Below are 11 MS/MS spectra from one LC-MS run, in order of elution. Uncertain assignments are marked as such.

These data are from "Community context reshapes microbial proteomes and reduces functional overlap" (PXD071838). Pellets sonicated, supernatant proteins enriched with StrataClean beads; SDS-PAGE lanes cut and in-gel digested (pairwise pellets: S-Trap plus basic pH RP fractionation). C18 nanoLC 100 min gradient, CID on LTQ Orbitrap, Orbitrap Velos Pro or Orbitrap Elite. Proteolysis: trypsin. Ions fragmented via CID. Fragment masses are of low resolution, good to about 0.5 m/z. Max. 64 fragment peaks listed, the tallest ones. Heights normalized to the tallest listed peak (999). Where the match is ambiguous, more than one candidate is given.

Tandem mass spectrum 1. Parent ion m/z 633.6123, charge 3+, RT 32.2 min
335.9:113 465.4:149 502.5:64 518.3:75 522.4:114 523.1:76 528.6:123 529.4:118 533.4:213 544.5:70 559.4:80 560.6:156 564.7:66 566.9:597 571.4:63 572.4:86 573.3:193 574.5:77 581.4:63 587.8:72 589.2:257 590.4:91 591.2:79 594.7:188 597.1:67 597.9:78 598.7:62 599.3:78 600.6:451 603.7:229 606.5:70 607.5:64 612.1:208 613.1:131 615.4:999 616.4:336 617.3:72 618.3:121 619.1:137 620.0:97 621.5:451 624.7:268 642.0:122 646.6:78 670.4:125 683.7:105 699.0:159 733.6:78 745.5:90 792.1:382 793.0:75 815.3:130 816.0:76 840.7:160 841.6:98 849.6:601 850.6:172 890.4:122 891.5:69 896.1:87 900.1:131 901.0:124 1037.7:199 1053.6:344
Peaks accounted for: 335.9 y5++ | 465.4 y8++ | 502.5 b4 | 528.6 y13+++ | 533.4 y4 | 566.9 y14+++ | 573.3 y10++ | 599.3 b5-NH3 | 600.6 y15+++ | 642.0 y11++ | 670.4 y5 | 683.7 b12++ | 699.0 y12++ | 792.1 y13++ | 849.6 y14++ | 900.1 y15++
Candidates, best first:
- VTDWNHSEGSDHWTAR as its M+1 isotope (confidence 0.98)
Matched intensity: 34%; Neutral mass: 1897.815 Da (M+1 peak); Stretches of unproven order: S7-E8, G9-D11, W13-R16

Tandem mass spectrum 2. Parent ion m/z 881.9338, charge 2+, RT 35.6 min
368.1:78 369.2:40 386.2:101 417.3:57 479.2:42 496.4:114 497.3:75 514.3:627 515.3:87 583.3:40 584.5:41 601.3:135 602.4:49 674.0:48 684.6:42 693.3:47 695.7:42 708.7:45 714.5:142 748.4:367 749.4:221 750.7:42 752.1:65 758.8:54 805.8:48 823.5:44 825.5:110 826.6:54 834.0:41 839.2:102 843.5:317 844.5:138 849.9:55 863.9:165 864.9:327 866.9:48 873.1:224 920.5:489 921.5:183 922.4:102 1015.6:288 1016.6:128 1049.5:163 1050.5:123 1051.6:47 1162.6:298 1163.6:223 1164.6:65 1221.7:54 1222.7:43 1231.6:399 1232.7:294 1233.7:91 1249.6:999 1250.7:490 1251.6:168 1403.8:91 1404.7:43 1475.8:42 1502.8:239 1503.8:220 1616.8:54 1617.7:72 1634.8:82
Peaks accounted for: 417.3 y4 | 496.4 y5-H2O | 514.3 y5 | 515.3 y5 isotope | 583.3 y6-H2O | 601.3 y6 | 602.4 y6 isotope | 714.5 y7 | 748.4 b6 | 749.4 b6 isotope | 823.5 y15-H2O++ | 825.5 y8-H2O | 826.6 y8-H2O isotope | 843.5 y8 | 844.5 y8 isotope | 873.1 precursor-H2O++ | 920.5 b8 | 921.5 b8 isotope | 1015.6 y10 | 1016.6 y10 isotope | 1049.5 b9 | 1050.5 b9 isotope | 1162.6 b10 | 1163.6 b10 isotope | 1221.7 a11 | 1231.6 b11-H2O | 1232.7 b11-H2O isotope | 1249.6 b11 | 1250.7 b11 isotope | 1403.8 b13 | 1404.7 b13 isotope | 1502.8 b14 | 1503.8 b14 isotope | 1616.8 b15
Candidates, best first:
- VFTREN[Deamidated]GDELSPGVNK (confidence 0.98)
Matched intensity: 77%; Neutral mass: 1761.853 Da; Stretches of unproven order: V1-N6, G7-D8

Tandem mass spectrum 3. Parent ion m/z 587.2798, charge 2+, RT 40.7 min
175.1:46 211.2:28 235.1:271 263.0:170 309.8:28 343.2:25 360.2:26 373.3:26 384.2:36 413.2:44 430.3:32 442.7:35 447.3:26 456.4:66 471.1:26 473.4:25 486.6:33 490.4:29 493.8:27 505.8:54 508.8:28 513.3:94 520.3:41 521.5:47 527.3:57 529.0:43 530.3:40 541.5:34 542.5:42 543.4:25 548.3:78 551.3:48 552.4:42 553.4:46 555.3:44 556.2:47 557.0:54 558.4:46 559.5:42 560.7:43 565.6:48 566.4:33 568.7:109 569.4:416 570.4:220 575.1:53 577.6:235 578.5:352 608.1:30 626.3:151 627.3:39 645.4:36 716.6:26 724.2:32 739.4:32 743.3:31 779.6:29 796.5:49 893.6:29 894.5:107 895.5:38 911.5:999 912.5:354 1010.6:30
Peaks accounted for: 235.1 a2 | 263.0 b2 | 360.2 b3-H2O | 384.2 y3 | 513.3 y4 | 548.3 b5 | 578.5 precursor-H2O++ | 626.3 y5 | 627.3 y5 isotope | 739.4 y6 | 796.5 y7 | 894.5 y8-NH3 | 895.5 y8-NH3 isotope | 911.5 y8 | 912.5 y8 isotope | 1010.6 y9
Candidates, best first:
- YVN[Deamidated]GILEHNN (confidence 0.99)
Matched intensity: 52%; Neutral mass: 1172.545 Da; Stretches of unproven order: H8-N10

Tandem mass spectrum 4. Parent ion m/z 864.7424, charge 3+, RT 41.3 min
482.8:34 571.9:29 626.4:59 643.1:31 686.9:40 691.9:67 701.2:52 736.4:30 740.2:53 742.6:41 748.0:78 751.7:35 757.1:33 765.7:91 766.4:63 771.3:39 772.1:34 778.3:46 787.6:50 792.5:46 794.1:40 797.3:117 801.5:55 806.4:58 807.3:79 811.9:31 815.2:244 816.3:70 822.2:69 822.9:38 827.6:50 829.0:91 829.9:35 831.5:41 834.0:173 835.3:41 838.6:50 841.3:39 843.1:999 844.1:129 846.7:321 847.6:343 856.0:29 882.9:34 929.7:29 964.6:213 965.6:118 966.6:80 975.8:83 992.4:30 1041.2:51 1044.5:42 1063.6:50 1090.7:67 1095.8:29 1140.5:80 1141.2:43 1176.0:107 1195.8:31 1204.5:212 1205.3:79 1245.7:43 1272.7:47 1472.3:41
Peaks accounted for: 765.7 b15++ | 766.4 y7 | 797.3 y23-H2O+++ | 815.2 b16++ | 964.6 y9 | 965.6 y9 isotope | 975.8 y18++ | 1063.6 y10 | 1176.0 y22++ | 1204.5 y23++
Candidates, best first:
- NAGATVEGQN[Deamidated]SEKIEVPTSEANMSK (confidence 0.50)
- NAGATVEGQ[Deamidated]NSEKIEVPTSEANMSK (confidence 0.25)
Too few site-determining ions to place the modification firmly.
Neutral mass: 2591.205 Da

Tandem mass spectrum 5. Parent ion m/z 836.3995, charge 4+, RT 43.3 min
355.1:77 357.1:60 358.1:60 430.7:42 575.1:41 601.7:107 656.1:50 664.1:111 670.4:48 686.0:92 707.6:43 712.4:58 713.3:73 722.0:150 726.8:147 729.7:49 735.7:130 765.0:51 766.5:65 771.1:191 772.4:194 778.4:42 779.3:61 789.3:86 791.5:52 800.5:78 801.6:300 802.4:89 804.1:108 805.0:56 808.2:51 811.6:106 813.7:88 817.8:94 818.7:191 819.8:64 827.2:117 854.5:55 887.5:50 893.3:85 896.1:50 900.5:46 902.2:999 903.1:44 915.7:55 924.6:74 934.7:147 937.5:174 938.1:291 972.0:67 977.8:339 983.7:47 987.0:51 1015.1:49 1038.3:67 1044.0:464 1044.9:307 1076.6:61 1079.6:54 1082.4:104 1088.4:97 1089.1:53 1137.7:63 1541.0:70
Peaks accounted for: 601.7 y17+++ | 664.1 y13++ | 686.0 b13++ | 713.3 b7 | 735.7 b14++ | 771.1 b15++ | 801.6 y23+++ | 902.2 y17++ | 934.7 y27+++ | 937.5 y18++ | 977.8 y28+++ | 987.0 y19++ | 1044.0 y30+++ | 1088.4 y21++ | 1137.7 y22++
Candidates, best first:
- VNAQEGNN[Deamidated]LKVSDVAPYTDGSTPSGSSAYEKR (confidence 0.15)
- VN[Deamidated]AQEGNNLKVSDVAPYTDGSTPSGSSAYEKR (confidence 0.10)
- VNAQEGN[Deamidated]NLKVSDVAPYTDGSTPSGSSAYEKR (confidence 0.05)
- VNAQ[Deamidated]EGNNLKVSDVAPYTDGSTPSGSSAYEKR (confidence 0.05)
Too few site-determining ions to place the modification firmly.
Neutral mass: 3341.569 Da

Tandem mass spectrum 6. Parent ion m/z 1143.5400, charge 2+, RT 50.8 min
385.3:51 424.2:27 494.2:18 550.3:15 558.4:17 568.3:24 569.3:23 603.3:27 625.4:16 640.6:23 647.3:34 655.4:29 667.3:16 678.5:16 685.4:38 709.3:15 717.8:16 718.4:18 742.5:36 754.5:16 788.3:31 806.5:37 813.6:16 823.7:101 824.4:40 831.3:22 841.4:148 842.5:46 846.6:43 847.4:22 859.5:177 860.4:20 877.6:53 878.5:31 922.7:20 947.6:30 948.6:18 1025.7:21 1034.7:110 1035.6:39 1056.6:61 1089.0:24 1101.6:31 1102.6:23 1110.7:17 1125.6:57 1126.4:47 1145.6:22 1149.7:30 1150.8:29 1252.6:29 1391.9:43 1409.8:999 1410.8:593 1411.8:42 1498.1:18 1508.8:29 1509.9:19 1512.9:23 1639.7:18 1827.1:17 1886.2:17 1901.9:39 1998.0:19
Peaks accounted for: 846.6 y8 | 859.5 b12-H2O | 860.4 b12-H2O isotope | 877.6 b12 | 878.5 b12 isotope | 947.6 y9 | 948.6 y9 isotope | 1034.7 y10 | 1035.6 y10 isotope | 1056.6 y23++ | 1149.7 y11 | 1252.6 b15 | 1391.9 y13-H2O | 1409.8 y13 | 1410.8 y13 isotope | 1508.8 y14 | 1509.9 y14 isotope | 1639.7 b20 | 1901.9 b22
Candidates, best first:
- SSGGGGGGSSSVPYN[Deamidated]STGAAYVIPR (confidence 0.98)
Matched intensity: 64%; Neutral mass: 2285.065 Da; Stretches of unproven order: G3-S11, P13-Y14, G18-A20, Y21-V22, I23-R25

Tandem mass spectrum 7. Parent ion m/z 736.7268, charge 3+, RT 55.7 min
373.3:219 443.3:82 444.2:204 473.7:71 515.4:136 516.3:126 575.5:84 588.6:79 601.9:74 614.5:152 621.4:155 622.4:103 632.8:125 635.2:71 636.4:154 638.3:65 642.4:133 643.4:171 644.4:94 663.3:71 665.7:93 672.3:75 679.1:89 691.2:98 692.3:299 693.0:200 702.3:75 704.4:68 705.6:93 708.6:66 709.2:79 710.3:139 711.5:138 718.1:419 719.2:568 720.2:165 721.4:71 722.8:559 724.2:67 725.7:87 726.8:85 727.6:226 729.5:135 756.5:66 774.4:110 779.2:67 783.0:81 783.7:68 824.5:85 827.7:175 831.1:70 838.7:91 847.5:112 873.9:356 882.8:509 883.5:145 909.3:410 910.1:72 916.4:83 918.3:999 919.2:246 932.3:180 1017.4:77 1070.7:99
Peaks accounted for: 373.3 y3 | 444.2 y4 | 515.4 y5 | 632.8 b12-H2O++ | 643.4 y6 | 644.4 y6 isotope | 693.0 y13++ | 718.1 b14-H2O++ | 756.5 y7 | 783.7 b15++ | 824.5 b8 | 847.5 b16++ | 873.9 b17-H2O++ | 882.8 b17++ | 918.3 b18++
Candidates, best first:
- RADGTPLIVN[Deamidated]DEVAIQAAPTR (confidence 0.80)
Neutral mass: 2207.159 Da

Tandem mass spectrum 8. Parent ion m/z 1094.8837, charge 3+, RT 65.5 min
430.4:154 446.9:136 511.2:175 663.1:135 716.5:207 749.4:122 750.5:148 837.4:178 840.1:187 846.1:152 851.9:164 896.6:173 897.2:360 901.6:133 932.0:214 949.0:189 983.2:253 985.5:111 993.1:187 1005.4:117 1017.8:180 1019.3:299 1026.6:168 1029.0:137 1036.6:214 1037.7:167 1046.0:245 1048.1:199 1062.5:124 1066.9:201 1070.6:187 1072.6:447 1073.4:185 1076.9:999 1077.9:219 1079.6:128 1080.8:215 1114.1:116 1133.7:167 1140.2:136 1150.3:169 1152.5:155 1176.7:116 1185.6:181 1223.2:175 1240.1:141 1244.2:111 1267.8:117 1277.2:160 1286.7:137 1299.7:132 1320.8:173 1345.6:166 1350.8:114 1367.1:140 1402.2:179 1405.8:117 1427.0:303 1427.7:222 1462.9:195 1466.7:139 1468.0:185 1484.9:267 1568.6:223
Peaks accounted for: 430.4 y4 | 901.6 b8 or b18-H2O++ | 983.2 b19-H2O++ | 985.5 y9 | 1026.6 b20-H2O++ | 1140.2 b22-H2O++ | 1299.7 y12 | 1427.0 b27++ | 1462.9 y13 | 1468.0 y28++ | 1568.6 b30++
Candidates, best first:
- AFEVKPDNAIIATYAGTGYSVQAQNIEDPAK as its M+1 isotope (confidence 0.40)
Neutral mass: 3281.629 Da (M+1 peak)

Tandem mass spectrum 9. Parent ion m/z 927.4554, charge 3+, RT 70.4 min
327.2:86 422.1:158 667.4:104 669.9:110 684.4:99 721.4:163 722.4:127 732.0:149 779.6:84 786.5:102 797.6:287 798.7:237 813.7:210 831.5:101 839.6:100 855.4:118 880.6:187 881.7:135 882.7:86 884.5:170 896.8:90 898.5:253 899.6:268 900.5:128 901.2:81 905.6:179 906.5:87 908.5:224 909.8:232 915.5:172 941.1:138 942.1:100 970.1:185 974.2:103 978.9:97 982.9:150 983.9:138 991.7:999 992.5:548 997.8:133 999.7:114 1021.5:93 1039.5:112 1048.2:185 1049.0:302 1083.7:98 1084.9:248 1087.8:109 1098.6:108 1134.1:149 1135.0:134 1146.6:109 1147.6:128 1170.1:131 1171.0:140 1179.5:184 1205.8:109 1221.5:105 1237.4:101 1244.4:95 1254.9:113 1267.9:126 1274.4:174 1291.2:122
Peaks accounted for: 422.1 y3 | 667.4 b8-NH3 | 684.4 b8 | 721.4 y5 | 797.6 b9 | 880.6 b10-H2O | 881.7 b10-H2O isotope | 884.5 y6 | 898.5 b10 | 941.1 y15++ | 991.7 y16++ | 999.7 y7 | 1048.2 y17++ | 1083.7 y18++ | 1134.1 y19++ | 1146.6 y8 | 1254.9 y22++ | 1274.4 y9
Candidates, best first:
- AQAVAATAITPSTTGYQFDYWIM[Oxidation]QK as its M+2 isotope (confidence 0.98)
Matched intensity: 35%; Neutral mass: 2779.344 Da (M+2 peak); Stretches of unproven order: A1-A3, V4-A6, P11-Y16, W21-I22, M23-K25

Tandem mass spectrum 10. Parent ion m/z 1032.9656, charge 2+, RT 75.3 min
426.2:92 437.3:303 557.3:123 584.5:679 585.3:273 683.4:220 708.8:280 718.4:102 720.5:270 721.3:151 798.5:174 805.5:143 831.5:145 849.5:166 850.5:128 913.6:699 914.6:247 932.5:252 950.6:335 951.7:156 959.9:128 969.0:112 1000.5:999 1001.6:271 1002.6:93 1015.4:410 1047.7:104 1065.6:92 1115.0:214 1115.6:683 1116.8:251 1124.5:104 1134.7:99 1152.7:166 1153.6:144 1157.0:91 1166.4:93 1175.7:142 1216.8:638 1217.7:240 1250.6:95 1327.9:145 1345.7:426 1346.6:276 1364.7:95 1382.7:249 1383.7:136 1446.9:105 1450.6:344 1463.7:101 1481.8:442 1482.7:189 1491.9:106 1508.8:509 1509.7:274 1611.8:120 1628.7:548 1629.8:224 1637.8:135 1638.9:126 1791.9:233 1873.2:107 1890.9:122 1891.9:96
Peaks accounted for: 437.3 y3 | 557.3 b5 | 584.5 y4 | 585.3 y4 isotope | 683.4 y5 | 720.5 b6 | 721.3 b6 isotope | 798.5 y6 | 831.5 b7-H2O | 849.5 b7 | 913.6 y7 | 914.6 y7 isotope | 932.5 b8-H2O | 950.6 b8 | 951.7 b8 isotope | 969.0 y15++ | 1000.5 y8 | 1001.6 y8 isotope | 1047.7 b9-H2O | 1065.6 b9 | 1115.6 y9 | 1116.8 y9 isotope | 1134.7 b10-H2O | 1152.7 b10 | 1153.6 b10 isotope | 1216.8 y10 | 1217.7 y10 isotope | 1250.6 b11-NH3 | 1345.7 y11 | 1346.6 y11 isotope | 1364.7 b12-H2O | 1382.7 b12 | 1383.7 b12 isotope | 1463.7 b13-H2O | 1481.8 b13 | 1482.7 b13 isotope | 1508.8 y12 | 1509.7 y12 isotope | 1611.8 b14-NH3 | 1628.7 b14 | 1629.8 b14 isotope | 1637.8 y13 | 1638.9 y13 isotope | 1791.9 b15 | 1890.9 b16 | 1891.9 b16 isotope
Candidates, best first:
- GAWLEYETDSN[Deamidated]DVFYVR (confidence 0.99)
Matched intensity: 81%; Neutral mass: 2063.917 Da; Stretches of unproven order: G1-A2, W3-L4

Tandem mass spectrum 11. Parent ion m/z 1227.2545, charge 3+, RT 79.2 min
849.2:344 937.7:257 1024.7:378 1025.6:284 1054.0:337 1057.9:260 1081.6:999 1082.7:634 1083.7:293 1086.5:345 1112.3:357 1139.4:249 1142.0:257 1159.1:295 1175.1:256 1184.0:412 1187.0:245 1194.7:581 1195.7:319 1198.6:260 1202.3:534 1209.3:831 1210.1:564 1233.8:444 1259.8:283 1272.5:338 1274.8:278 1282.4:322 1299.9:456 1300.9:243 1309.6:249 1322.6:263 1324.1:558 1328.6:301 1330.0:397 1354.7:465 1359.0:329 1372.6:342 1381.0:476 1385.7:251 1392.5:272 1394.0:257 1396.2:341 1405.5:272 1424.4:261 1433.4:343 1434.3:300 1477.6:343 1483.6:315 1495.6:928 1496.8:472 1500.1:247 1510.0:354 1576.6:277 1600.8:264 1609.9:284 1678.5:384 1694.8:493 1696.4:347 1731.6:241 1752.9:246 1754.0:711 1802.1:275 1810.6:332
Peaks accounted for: 937.7 y8 | 1024.7 y9 | 1025.6 y9 isotope | 1081.6 y10 | 1082.7 y10 isotope | 1194.7 y11 | 1195.7 y11 isotope | 1198.6 b23-H2O++ | 1259.8 a12 | 1299.9 b25++ | 1328.6 b26++ | 1424.4 y27-H2O++ | 1433.4 y27++ | 1495.6 y14 | 1752.9 y17 | 1754.0 y33++
Candidates, best first:
- TAIENGEVEKTDVANEILGSIDDALGSDNLDDAFK as its M+1 isotope (confidence 0.50)
- TAIEN[Deamidated]GEVEKTDVANEILGSIDDALGSDNLDDAFK (confidence 0.20)
- TAIENGEVEKTDVAN[Deamidated]EILGSIDDALGSDNLDDAFK (confidence 0.15)
Neutral mass: 3678.742 Da (M+1 peak)